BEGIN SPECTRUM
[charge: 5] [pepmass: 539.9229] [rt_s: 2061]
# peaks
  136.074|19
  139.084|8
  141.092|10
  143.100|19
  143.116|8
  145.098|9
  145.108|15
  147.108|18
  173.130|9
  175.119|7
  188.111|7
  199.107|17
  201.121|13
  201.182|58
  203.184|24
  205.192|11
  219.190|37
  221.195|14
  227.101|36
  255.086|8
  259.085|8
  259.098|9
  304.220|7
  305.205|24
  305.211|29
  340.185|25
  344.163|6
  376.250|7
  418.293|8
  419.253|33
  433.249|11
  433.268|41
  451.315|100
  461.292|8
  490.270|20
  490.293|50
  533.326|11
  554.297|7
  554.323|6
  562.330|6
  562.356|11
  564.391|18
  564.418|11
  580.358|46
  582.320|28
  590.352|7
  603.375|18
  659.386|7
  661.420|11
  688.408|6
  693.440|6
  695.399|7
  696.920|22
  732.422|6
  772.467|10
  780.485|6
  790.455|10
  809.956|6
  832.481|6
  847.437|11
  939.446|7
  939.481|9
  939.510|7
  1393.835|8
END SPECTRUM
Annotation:
  451.315 y1
  580.358 y2
  693.440 y3
  780.485 y4
  433.268 b1
  490.293 b2
  603.375 b3
  732.422 b4
  847.437 b5
  696.920 b7 2+
  809.956 b9 2+
  562.356 y2-H2O
  688.408 b7-NH3 2+
  340.185 internal PEL
  661.420 internal N[Deamidated]LK[iTRAQ8plex]
  790.455 internal EN[Deamidated]LK[iTRAQ8plex]
  305.211 intact tag
Matches:
1) [iTRAQ8plex]-QGLEN[Deamidated]LK[iTRAQ8plex]PELLASIEK[iTRAQ8plex], almost certain, 98%
Theoretical neutral mass: 2694.5936 Da; Error: -5.7 ppm; Share of listed intensity explained: 39%; Bonds covered: 11 of 15; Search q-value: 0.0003; Measured neutral mass: 2694.578 Da

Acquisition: Source organism: Arachis hypogaea. Sample details: run type: fraction series; material: shell; extract: high-pH reversed-phase peptide fraction; itraq channels: mixed treatment conditions. Peptides were generated by digestion with trypsin. MS used: TripleTOF 5600.